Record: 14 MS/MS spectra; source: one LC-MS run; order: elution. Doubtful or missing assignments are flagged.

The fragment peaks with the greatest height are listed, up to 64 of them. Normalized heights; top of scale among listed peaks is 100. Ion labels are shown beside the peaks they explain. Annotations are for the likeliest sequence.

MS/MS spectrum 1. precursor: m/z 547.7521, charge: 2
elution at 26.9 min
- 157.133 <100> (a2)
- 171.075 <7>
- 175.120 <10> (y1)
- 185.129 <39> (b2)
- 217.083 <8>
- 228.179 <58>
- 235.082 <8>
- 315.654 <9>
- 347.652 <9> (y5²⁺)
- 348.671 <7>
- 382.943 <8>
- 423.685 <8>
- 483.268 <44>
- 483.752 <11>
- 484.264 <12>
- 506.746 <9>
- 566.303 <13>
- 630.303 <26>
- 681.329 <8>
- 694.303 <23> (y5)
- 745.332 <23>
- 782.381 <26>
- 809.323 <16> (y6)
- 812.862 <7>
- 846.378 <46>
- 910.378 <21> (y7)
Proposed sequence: ALTDM[Dioxidation]PQMR, probability 70%; ALTDMPQM[Dioxidation]R, probability 20%

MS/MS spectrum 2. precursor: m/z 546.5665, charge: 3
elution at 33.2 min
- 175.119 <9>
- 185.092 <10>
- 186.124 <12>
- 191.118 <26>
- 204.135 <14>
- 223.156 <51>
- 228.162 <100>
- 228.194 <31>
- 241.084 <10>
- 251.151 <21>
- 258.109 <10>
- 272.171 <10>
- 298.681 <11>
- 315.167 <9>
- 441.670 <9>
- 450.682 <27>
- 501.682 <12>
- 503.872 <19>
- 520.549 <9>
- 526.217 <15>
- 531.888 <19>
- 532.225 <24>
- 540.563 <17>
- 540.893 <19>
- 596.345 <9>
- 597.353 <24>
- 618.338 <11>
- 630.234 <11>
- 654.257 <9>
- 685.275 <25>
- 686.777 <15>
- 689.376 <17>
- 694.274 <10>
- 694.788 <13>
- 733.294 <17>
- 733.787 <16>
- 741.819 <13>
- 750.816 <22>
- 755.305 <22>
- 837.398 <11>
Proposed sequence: no reliable match

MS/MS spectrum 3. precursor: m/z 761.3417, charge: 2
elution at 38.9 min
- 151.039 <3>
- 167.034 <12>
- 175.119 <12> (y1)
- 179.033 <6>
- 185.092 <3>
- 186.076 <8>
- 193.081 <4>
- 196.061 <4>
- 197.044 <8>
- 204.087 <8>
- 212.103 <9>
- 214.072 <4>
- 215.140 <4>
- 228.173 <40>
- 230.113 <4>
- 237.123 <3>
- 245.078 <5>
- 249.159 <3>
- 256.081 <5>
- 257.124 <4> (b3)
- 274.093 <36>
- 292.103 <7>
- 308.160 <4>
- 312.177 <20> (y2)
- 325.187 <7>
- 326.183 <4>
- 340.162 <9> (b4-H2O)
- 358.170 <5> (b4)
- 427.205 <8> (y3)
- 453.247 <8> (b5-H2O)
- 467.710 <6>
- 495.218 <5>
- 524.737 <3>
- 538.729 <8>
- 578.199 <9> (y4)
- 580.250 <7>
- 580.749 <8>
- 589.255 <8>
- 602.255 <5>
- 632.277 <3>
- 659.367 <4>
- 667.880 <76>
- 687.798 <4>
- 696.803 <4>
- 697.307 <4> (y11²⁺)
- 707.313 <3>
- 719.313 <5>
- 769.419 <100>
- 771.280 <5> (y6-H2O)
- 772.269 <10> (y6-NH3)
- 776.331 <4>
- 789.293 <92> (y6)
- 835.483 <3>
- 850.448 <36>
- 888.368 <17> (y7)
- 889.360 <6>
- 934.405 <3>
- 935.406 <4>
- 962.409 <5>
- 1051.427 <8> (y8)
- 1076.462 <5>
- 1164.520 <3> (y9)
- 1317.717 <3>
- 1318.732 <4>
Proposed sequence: GAQTLYVPNC[Trioxidation]DHR, probability 90%
Calculated monoisotopic mass: 1520.6678 Da
Stretches of unproven order: G1-A2, P8-N9

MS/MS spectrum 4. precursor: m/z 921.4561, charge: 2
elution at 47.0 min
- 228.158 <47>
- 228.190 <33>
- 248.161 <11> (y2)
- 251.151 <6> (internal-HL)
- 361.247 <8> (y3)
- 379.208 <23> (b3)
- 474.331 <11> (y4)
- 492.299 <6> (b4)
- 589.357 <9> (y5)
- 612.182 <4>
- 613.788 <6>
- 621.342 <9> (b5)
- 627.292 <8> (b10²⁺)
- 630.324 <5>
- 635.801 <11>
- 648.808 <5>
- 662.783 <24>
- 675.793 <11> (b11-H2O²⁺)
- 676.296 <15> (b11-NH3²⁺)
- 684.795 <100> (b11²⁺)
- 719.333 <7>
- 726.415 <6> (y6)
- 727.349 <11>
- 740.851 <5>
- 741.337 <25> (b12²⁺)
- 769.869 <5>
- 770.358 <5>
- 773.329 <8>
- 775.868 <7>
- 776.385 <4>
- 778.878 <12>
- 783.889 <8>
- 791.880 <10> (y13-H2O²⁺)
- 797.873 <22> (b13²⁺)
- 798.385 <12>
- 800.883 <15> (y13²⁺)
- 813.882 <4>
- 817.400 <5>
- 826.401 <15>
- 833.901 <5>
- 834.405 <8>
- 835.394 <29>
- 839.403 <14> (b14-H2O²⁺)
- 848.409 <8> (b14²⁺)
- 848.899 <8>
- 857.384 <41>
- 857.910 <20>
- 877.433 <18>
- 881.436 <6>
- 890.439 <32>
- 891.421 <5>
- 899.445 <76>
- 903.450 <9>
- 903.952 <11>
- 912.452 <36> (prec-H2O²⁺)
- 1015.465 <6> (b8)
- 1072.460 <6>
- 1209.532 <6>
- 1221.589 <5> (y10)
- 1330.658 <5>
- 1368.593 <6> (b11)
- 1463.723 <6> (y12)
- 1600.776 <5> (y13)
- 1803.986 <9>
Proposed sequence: LQHLENELTHDIITK, carrying a calcium ion in place of two protons (+37.947 Da) at an undetermined site, probability 90%

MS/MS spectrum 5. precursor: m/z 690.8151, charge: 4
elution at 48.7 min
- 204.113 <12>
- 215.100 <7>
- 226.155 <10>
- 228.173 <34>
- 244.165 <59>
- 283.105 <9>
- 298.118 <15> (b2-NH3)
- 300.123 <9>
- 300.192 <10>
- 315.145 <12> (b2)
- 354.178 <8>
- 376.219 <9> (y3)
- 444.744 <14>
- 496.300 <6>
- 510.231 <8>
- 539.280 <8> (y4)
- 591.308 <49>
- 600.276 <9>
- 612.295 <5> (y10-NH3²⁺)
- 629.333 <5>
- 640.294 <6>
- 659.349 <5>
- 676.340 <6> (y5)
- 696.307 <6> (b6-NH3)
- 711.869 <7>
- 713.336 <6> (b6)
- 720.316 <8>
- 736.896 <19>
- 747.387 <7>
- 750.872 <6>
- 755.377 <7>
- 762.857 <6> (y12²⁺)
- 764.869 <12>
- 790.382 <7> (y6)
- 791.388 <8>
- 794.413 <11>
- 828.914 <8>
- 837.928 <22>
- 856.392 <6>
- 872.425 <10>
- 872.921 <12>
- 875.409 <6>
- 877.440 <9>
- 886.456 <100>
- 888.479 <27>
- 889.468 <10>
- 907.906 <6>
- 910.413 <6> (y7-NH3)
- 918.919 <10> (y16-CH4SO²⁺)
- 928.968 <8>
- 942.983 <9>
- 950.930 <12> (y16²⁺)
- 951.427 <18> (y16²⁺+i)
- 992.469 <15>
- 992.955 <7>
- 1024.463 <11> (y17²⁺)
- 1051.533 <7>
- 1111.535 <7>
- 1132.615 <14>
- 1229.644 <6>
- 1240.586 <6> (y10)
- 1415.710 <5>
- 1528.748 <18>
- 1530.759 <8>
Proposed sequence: WQQGNVFSCSVM[Oxidation]HEALHNHYTQK, probability 85%
Calculated monoisotopic mass: 2759.2333 Da
Stretches of unproven order: W1-Q2, Q3-V6, S8-V11, M12-H13, E14-H17, T21-K23

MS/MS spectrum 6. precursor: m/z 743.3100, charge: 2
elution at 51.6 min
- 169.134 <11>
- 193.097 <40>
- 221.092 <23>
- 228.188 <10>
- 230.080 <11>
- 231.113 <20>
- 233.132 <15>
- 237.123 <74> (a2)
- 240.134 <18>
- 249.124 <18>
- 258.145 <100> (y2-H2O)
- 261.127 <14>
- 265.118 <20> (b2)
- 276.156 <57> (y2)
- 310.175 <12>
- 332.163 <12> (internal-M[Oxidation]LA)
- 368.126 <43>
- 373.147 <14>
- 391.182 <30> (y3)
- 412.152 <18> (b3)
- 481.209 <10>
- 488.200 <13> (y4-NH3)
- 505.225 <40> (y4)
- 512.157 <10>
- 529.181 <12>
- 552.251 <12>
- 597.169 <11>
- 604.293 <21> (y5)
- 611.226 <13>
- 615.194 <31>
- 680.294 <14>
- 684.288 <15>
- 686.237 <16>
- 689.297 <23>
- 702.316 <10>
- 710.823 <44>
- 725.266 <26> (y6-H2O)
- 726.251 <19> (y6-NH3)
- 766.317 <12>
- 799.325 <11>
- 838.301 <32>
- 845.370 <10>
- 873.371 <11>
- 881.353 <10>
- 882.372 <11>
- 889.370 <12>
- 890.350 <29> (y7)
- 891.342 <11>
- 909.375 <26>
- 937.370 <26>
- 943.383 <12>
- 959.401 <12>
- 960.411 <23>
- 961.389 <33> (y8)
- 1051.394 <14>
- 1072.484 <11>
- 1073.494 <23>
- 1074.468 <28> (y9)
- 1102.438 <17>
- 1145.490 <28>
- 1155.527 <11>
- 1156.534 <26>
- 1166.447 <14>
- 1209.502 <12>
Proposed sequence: TYM[Oxidation]LAFDVNDEK with an aluminium ion in place of three protons (+23.958 Da) (unlocalised), probability 90%

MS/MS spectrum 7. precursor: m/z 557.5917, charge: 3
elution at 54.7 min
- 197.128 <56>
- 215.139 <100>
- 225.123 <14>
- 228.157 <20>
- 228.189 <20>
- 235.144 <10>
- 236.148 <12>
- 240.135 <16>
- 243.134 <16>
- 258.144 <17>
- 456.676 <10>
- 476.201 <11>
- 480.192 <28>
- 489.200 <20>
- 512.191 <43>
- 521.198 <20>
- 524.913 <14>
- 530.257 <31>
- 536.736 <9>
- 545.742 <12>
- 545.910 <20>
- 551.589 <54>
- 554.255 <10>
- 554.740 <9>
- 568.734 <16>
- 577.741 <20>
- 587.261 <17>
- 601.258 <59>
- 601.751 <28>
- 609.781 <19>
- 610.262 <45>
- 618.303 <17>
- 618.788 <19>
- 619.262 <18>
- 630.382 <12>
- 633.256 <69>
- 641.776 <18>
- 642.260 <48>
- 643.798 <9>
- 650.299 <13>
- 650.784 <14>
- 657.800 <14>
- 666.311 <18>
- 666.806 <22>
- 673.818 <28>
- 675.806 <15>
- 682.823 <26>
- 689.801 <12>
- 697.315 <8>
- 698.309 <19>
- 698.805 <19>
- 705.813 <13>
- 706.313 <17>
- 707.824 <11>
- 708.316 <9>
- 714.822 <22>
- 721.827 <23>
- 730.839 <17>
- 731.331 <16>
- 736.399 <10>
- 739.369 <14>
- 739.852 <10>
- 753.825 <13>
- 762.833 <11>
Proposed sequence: unknown

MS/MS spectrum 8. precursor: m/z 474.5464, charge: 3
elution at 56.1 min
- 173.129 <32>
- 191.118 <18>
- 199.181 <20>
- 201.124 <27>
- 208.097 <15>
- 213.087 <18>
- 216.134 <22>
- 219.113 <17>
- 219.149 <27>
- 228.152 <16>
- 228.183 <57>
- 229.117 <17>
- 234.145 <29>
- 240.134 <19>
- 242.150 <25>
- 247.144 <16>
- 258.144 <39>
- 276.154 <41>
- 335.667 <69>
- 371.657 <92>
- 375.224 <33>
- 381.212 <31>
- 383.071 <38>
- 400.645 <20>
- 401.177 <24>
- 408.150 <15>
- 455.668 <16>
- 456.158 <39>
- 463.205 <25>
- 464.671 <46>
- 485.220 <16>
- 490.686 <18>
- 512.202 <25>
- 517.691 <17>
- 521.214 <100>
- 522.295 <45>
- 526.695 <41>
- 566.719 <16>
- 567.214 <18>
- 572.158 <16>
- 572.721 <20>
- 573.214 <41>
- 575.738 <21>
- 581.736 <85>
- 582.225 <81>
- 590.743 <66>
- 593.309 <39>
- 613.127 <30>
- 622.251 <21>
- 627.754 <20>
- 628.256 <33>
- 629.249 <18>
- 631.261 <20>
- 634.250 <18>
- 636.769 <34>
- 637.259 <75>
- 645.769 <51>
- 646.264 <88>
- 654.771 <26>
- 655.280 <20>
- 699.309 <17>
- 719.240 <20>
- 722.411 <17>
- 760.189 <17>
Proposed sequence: no confident match

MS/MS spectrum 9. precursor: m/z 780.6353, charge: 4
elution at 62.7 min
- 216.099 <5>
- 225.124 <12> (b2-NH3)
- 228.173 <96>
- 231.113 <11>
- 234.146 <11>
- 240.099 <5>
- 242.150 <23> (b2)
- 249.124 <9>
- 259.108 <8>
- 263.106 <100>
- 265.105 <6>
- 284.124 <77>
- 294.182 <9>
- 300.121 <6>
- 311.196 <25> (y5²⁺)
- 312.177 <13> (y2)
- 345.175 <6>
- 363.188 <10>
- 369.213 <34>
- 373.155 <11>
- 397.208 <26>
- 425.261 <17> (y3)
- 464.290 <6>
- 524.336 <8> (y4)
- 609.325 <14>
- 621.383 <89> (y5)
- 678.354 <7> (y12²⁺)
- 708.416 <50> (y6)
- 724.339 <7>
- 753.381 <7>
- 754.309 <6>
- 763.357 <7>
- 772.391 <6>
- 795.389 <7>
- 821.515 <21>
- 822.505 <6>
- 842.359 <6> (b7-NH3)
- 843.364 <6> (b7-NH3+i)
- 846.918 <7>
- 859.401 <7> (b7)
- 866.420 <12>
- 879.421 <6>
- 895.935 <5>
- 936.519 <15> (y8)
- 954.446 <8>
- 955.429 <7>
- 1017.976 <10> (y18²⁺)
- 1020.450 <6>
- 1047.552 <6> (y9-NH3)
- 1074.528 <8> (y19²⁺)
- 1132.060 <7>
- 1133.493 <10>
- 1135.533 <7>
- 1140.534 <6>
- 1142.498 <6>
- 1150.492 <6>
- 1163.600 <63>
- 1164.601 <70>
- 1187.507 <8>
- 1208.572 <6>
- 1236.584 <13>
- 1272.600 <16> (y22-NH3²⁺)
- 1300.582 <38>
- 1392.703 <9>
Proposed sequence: LQETSNWLLSQQQADGSFQDLSPVIHR plus a sodium ion in place of a proton (+21.982 Da), site not determined, probability 40%

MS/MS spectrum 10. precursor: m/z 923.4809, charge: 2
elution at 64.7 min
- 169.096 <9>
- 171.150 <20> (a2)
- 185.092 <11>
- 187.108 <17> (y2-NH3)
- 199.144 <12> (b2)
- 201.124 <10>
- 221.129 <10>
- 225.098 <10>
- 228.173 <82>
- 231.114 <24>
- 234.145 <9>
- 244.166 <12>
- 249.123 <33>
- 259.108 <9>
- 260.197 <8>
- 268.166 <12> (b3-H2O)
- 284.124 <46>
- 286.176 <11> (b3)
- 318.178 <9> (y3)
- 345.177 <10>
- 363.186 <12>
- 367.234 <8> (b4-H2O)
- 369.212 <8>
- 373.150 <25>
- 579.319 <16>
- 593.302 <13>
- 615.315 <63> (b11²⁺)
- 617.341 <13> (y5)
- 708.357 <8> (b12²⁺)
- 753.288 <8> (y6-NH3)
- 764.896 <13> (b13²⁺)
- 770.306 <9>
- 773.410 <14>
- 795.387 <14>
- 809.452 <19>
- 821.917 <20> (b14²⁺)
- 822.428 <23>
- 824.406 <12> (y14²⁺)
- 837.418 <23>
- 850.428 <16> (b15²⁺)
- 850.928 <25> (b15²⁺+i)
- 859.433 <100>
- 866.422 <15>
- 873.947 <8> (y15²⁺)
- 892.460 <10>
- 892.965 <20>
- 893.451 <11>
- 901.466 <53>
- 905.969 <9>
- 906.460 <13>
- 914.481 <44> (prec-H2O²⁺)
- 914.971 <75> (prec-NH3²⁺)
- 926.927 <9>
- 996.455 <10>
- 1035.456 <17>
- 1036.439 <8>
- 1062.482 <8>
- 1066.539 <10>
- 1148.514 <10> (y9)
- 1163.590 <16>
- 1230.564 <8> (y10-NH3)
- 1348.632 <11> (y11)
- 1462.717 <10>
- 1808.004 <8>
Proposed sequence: VVSVLTVLHQDWLNGK with a calcium ion in place of two protons (+37.947 Da) (unlocalised), probability 90%

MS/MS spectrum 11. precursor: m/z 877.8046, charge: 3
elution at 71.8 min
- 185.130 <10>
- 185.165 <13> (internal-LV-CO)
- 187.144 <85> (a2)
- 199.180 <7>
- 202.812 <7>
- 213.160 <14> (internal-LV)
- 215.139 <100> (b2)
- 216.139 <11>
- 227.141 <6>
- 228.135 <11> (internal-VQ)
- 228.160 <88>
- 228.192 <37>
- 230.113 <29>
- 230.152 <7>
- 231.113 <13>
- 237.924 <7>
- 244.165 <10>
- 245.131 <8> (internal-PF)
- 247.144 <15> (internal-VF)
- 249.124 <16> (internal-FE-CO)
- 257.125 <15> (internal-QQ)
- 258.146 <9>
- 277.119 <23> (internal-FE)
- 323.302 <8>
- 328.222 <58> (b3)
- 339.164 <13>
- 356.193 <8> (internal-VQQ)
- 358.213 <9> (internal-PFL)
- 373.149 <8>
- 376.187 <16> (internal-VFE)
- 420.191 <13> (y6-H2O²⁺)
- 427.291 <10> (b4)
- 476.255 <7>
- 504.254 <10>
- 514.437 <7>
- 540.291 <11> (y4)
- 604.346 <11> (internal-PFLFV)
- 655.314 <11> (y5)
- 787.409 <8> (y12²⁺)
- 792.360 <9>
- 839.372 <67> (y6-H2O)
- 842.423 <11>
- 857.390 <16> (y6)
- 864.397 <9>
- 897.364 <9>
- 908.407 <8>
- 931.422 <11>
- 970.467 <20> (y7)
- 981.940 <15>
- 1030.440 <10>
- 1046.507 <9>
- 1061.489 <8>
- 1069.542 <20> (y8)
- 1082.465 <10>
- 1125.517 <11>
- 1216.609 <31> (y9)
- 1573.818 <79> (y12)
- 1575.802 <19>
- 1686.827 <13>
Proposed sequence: TLLVFEVQQPFLFVLW[Oxidation]DQQHK, probability 90%
Calculated monoisotopic mass: 2630.3897 Da
Stretches of unproven order: T1-L2, F5-Q9, P10-L12, Q18-K21

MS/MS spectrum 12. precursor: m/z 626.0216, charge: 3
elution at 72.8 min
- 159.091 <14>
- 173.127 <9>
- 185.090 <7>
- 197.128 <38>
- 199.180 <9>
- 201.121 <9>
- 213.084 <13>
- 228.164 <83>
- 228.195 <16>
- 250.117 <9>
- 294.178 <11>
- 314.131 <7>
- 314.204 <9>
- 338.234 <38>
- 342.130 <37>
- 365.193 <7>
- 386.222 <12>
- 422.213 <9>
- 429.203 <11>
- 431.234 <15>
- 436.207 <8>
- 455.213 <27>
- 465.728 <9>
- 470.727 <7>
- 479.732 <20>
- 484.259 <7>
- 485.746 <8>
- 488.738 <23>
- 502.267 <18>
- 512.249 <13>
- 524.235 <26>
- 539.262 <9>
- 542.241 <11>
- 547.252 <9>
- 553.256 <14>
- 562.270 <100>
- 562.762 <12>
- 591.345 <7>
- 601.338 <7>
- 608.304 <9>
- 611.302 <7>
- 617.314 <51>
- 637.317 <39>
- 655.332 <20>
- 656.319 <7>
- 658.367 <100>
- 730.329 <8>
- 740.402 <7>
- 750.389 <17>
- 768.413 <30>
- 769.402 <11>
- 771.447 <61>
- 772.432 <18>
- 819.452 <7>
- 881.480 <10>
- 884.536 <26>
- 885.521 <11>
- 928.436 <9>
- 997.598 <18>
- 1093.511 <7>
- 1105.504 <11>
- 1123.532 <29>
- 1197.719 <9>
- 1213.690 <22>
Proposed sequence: no reliable match

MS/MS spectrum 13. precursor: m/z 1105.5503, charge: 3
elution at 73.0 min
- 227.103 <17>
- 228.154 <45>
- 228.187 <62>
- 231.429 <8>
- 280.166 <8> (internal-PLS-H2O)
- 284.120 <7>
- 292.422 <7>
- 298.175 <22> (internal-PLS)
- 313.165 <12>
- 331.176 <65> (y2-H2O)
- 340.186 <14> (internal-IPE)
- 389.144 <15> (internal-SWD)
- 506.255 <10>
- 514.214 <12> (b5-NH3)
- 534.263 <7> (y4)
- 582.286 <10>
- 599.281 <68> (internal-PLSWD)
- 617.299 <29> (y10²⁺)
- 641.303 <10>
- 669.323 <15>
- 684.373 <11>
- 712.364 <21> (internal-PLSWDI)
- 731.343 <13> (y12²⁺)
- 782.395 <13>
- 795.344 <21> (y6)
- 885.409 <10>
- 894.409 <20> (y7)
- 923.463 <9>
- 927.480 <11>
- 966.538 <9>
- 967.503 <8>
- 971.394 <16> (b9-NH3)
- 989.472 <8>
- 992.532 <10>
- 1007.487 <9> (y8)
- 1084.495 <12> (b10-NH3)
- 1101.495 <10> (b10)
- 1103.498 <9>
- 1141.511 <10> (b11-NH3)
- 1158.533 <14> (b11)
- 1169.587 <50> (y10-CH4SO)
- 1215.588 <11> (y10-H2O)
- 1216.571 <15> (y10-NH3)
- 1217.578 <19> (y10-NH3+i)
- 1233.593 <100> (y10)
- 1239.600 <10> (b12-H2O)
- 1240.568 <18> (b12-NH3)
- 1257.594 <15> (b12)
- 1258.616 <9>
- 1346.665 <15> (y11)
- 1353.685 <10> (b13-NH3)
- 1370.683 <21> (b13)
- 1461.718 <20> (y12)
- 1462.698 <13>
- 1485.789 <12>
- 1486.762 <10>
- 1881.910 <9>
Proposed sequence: QDSLSSQNQLGVLPLSWDIPELVNM[Oxidation]GQW[Oxidation]K, probability 40%

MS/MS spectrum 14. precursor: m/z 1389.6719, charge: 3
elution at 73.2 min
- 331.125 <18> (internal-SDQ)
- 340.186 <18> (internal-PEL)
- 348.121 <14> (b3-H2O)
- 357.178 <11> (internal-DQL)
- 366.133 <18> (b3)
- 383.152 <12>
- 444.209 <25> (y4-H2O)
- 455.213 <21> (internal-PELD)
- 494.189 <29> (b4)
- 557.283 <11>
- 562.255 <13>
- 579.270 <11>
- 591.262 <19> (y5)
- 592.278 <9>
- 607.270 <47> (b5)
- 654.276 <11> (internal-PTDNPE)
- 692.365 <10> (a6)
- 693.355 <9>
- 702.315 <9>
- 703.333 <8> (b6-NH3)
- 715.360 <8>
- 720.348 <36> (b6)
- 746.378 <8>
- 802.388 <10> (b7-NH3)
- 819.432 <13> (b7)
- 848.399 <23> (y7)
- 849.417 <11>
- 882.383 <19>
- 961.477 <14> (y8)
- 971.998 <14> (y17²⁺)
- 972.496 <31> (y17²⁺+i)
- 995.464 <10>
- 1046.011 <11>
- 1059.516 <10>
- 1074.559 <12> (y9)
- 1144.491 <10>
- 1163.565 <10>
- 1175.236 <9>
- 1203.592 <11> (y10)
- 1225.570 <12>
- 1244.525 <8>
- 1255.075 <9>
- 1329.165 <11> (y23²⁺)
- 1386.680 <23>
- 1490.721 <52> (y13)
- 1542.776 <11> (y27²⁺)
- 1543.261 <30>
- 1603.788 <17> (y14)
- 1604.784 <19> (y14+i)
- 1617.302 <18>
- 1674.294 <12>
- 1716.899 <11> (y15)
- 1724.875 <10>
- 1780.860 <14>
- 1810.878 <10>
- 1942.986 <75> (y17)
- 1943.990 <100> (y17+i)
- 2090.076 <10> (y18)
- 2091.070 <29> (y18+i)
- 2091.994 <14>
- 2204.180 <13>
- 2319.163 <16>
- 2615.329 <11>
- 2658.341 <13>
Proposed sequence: YSDQLIVDM[Oxidation]PTDNPELDLFPELIGTEEIIKEEEEGK via the M+2 peak, probability 50%; YSDQLIVDM[Oxidation]PTDN[Deamidated]PELDLFPELIGTEEIIKEEEEGK via the M+1 peak, probability 40%

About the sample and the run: Origin (species): Homo sapiens. Enzyme used for proteolysis: trypsin. Fragmented using HCD.